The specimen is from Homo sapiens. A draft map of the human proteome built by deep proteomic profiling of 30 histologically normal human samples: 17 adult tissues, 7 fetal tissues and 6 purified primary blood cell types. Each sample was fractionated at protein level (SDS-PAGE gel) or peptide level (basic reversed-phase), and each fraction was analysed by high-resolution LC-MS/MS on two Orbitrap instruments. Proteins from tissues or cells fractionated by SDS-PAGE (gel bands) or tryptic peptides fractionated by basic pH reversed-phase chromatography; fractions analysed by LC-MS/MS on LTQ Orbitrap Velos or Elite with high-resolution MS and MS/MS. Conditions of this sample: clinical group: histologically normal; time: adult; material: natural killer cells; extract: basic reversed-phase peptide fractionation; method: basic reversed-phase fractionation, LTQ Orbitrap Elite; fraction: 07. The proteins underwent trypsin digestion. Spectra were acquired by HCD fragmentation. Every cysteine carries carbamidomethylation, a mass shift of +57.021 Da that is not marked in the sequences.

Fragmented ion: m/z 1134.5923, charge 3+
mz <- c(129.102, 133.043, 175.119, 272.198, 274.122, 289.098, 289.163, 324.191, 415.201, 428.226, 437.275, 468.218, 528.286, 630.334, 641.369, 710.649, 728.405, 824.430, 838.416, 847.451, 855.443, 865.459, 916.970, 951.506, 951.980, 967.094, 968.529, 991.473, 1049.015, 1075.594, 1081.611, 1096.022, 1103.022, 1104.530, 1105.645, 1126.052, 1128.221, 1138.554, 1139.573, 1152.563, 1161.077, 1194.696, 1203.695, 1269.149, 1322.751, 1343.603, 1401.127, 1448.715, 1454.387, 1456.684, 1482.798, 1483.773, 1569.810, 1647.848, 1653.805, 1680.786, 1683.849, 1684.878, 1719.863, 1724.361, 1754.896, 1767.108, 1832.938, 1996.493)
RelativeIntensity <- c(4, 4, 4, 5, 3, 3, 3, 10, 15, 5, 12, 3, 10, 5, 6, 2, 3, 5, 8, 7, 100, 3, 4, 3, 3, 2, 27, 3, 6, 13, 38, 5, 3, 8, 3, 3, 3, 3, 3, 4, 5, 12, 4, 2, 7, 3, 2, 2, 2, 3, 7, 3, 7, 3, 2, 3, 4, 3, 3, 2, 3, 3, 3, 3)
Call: (+42.01)-VICILSHPIKNTNDANSCQIIIPQNQVNR
Probability: 90%
Modified residues: acetylation on the N-terminus
Molecular formula: C144H241N45O46S2
Precursor error: +6.1 ppm
From protein: Rab GDP dissociation inhibitor beta (GDI2, P50395)
Species: Homo sapiens
Measured neutral mass: 3400.755 Da
Stretches of unproven order: V1-C3, P8-I9, N11-D14, P23-Q24, N25-V27
Identified fragments: 175.119 -> y1, 289.163 -> y2, 630.334 -> y5, 855.443 -> y7, 428.226 -> y7^2, 968.529 -> y8, 1081.611 -> y9, 1194.696 -> y10, 1322.751 -> y11, 1482.798 -> y12, 1569.810 -> y13, 1683.849 -> y14, 1754.896 -> y15, 1269.149 -> y22^2, 415.201 -> b3, 528.286 -> b4, 641.369 -> b5, 728.405 -> b6, 865.459 -> b7, 1075.594 -> b9, 1203.695 -> b10, 1647.848 -> b14, 824.430 -> b14^2, 1832.938 -> b16, 916.970 -> b16^2, 1104.530 -> b19^2, 1161.077 -> b20^2, 838.416 -> y7-NH3, 951.506 -> y8-NH3, 847.451 -> b7-H2O, 951.980 -> b17-NH3^2, 1096.022 -> b19-NH3^2, 1152.563 -> b20-NH3^2, 274.122 -> internal-IC, 289.098 -> internal-CQ, 468.218 -> internal-PQNQ, 133.043 -> immonium C(cam)